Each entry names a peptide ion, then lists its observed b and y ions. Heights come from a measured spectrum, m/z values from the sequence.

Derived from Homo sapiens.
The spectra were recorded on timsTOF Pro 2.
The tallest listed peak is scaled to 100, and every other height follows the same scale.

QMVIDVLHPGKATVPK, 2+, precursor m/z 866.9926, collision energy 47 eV
244.166 82.5 y2
343.234 90.7 y3
359.175 48.5 b3
472.259 100.0 b4
515.319 88.7 y5
587.286 56.7 b5
686.354 53.6 b6
797.488 90.7 y8
934.547 89.7 y9
936.497 45.4 b8
1047.631 66.0 y10
1146.699 68.0 y11
1261.726 52.6 y12
1374.810 32.0 y13
1390.751 48.5 b13
1473.879 29.9 y14
1489.820 40.2 b14

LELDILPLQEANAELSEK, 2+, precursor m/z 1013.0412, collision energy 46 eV
243.134 79.2 b2
356.218 52.0 b3
471.245 68.0 b4
476.271 38.4 y4
584.329 81.6 b5
605.314 39.2 y5
676.351 44.8 y6
697.413 60.0 b6
790.394 54.4 y7
794.466 32.0 b7
861.431 23.2 y8
990.474 48.8 y9
1035.609 78.4 b9
1118.532 70.4 y10
1164.651 28.0 b10
1231.616 53.6 y11
1328.669 100.0 y12
1554.837 30.4 y14

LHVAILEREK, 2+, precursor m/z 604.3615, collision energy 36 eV
251.150 37.5 b2
276.155 22.6 y2
350.219 43.8 b3
421.256 32.2 b4
432.257 36.0 y3
534.340 45.2 b5
561.299 23.7 y4
647.424 19.1 b6
674.383 27.2 y5
776.466 14.8 b7
787.467 36.4 y6
858.504 100.0 y7
932.568 15.6 b8
957.573 80.6 y8
1094.632 13.4 y9